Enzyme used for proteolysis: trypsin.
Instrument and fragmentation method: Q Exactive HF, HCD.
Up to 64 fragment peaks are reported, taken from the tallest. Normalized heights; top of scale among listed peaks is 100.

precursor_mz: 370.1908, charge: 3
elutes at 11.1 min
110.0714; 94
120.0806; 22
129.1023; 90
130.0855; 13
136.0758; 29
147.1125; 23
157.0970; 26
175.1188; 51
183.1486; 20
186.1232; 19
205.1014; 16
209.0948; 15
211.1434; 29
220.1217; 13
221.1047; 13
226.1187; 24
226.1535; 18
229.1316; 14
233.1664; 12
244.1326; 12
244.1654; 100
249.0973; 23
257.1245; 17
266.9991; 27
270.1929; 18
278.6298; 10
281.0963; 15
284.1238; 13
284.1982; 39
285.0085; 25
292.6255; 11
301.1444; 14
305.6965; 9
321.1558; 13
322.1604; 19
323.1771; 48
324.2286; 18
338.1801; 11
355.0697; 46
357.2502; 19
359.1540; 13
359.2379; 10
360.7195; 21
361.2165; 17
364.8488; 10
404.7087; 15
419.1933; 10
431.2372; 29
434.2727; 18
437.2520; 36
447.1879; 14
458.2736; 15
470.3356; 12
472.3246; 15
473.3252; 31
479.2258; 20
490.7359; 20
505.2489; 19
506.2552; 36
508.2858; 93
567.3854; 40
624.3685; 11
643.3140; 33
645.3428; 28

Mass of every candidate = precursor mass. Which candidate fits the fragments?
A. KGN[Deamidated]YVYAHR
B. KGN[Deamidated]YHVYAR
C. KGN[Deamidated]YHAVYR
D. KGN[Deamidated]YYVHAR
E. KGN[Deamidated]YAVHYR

(C)
Counting the matched b and y ions gives 6 for A, 8 for B, 10 for C, 6 for D and 7 for E.

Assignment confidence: 98%
Ion assignments: y(1) = 175.1188 | y(2) = 338.1801 | y(3) = 437.2520 | y(4) = 508.2858 | y(5) = 645.3428 | y(5)²⁺ = 323.1771 | y(6)²⁺ = 404.7087 | y(8)²⁺ = 490.7359 | b(2) = 186.1232 | b(5)²⁺ = 301.1444 | y(2)-NH3 = 321.1558 | b(3)-NH3 = 284.1238 | b(4)-NH3 = 447.1879 | b(5)-NH3²⁺ = 292.6255 | imm(H) = 110.0714 | imm(Y) = 136.0758